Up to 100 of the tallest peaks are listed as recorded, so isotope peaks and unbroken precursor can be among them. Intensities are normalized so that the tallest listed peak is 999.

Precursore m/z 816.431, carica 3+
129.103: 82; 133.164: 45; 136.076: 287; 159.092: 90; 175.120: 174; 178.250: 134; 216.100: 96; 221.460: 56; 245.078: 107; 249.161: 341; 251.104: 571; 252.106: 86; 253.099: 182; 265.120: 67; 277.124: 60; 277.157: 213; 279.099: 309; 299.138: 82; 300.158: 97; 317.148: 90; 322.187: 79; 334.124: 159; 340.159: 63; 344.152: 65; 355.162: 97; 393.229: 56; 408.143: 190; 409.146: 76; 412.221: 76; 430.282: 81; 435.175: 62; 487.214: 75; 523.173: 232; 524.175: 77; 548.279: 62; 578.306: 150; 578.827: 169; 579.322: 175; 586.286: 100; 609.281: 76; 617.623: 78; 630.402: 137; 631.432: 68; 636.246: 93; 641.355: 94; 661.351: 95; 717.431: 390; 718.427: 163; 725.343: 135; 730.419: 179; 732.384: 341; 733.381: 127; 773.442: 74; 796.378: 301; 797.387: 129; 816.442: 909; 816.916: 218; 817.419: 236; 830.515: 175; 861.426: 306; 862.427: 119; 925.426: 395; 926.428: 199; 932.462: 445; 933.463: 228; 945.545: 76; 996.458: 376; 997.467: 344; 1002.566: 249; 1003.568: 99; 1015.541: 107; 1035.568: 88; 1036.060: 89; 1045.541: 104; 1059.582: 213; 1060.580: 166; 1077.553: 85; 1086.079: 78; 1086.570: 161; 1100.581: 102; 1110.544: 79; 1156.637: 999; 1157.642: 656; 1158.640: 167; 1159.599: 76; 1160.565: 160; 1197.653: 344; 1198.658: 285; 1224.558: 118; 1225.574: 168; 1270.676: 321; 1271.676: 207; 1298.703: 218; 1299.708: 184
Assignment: LYTNTLVDEKNPGGDISSLALAR
Estimated confidence: secure, 99%
Mods: none
Bonds covered: 12 of 22
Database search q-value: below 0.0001
Neutral mass: 2446.271 Da
Peak assignments: 136.076 -> imm. Y, 175.120 -> y1, 249.161 -> a2, 277.157 -> b2, 299.138 -> internal TNT-H2O, 317.148 -> internal TNT, 430.282 -> y4, 578.827 -> y12 2+, 630.402 -> y6, 717.431 -> y7, 816.442 -> prec 3+, 830.515 -> y8, 945.545 -> y9, 1002.566 -> y10, 1003.568 -> y10 13C, 1035.568 -> y20 2+, 1059.582 -> y11, 1060.580 -> y11 13C, 1077.553 -> y21-NH3 2+, 1086.079 -> y21 2+, 1156.637 -> y12, 1157.642 -> y12 13C, 1158.640 -> y12 13C2, 1159.599 -> b10-H2O, 1270.676 -> y13, 1271.676 -> y13 13C
Probably co-isolated: DYEDLAEAM[Oxidation]ANAFR (2+), giving 279.099 -> b2, 322.187 -> y2, 393.229 -> y3, 408.143 -> b3, 523.173 -> b4, 578.306 -> y5, 725.343 -> y6, 796.378 -> y7, 925.426 -> y8, 996.458 -> y9

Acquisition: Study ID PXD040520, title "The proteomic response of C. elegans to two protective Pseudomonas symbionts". In terms of species, the sample is from Caenorhabditis elegans. Sample details: material: whole body; genotype: wild type; treatment: Pseudomonas lurida MYb11; time: 12 h post L4 (young adult); medium: peptone-free medium plates. The proteins underwent trypsin digestion. The fragmentation method was HCD, and the measurements were made on Orbitrap Fusion Lumos.